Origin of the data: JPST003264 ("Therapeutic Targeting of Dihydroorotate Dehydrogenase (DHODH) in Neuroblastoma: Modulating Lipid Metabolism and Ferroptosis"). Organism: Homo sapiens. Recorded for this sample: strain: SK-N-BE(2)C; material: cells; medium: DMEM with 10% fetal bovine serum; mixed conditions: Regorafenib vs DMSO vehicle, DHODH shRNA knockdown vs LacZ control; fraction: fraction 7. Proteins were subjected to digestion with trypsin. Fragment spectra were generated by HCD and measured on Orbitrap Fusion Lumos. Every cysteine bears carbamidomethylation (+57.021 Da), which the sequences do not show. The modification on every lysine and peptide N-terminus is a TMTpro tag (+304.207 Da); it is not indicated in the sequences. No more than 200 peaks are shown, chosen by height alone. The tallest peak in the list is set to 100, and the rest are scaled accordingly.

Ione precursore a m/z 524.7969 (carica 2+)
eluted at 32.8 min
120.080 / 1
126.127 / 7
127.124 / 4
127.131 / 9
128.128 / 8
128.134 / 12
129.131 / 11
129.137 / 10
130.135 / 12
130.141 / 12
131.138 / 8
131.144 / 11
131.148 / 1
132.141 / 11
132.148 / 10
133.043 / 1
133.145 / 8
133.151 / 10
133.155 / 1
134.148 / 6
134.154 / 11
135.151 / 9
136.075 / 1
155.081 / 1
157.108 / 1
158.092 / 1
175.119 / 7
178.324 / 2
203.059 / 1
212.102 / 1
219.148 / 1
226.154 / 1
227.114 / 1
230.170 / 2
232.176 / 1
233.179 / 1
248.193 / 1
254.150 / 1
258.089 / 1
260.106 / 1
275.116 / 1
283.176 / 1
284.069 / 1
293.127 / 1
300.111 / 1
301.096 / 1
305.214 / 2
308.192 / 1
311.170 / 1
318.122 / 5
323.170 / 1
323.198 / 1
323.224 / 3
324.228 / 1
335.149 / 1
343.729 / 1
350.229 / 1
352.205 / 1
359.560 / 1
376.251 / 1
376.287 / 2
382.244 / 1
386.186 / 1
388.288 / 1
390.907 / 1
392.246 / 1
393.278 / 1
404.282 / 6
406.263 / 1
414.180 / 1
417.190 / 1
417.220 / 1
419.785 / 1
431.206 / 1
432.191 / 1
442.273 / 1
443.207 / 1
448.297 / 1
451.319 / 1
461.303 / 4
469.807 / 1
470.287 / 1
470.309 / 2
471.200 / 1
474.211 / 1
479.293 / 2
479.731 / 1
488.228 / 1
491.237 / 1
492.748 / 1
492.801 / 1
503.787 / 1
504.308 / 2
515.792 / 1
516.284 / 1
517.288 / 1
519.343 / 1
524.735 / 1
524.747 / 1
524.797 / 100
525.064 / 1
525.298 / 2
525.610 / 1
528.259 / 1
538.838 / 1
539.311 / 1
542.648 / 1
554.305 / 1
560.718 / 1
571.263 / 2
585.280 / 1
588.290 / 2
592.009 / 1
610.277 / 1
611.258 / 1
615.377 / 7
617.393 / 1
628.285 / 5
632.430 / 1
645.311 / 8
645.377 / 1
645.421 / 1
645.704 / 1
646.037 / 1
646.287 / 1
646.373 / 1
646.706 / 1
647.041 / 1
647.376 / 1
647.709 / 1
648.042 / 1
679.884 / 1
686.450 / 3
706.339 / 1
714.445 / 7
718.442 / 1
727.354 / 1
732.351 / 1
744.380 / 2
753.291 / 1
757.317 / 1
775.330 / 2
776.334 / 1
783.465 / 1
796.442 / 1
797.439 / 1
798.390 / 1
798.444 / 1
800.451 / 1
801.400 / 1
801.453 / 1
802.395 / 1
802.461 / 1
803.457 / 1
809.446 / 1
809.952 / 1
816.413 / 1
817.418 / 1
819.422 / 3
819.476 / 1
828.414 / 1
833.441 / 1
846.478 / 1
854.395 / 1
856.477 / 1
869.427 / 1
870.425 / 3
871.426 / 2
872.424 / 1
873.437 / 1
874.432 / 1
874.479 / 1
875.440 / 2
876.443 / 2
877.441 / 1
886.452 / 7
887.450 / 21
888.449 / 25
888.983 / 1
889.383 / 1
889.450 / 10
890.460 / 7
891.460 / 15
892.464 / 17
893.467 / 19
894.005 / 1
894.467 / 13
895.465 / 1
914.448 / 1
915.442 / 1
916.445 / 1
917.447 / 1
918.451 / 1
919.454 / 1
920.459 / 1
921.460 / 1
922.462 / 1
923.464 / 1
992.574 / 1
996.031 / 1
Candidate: VGPGVCR
Certainty: 0.99
Bonds covered: 6 of 6
Observed mass: 1047.579 Da
Order not shown by the fragments: none
Assignments: parent(2+) 524.80, reporter 128.13, reporter 130.14, reporter 130.14, reporter 129.13, reporter 134.15, reporter 131.14, reporter 132.14, reporter 132.15, reporter 133.15, reporter 129.14, reporter 135.15, reporter 127.13, reporter 133.15, reporter 128.13, reporter 131.14, y6 645.31, y1 175.12, reporter 126.13, b5 714.45, b4 615.38, reporter 134.15, b1 404.28, y6-NH3 628.29, y2-NH3 318.12, b2 461.30, reporter 127.12, a5 686.45, a1 376.29, cleaved tag 305.21, y5 588.29, y5-NH3 571.26, parent(2+) isotope 525.30, y1-NH3 158.09, parent-H2O(2+) 515.79, y2 335.15, C(cam) immonium 133.04, a6 846.48, b6 874.48, internal-GPGV 311.17, y3-NH3 417.19, internal-PGVC 414.18, internal-GPG 212.10, internal-PGV 254.15, y4 491.24, reporter 131.15, reporter 133.16, y1-H2O 157.11, y4-NH3 474.21, parent-NH3(2+) 516.28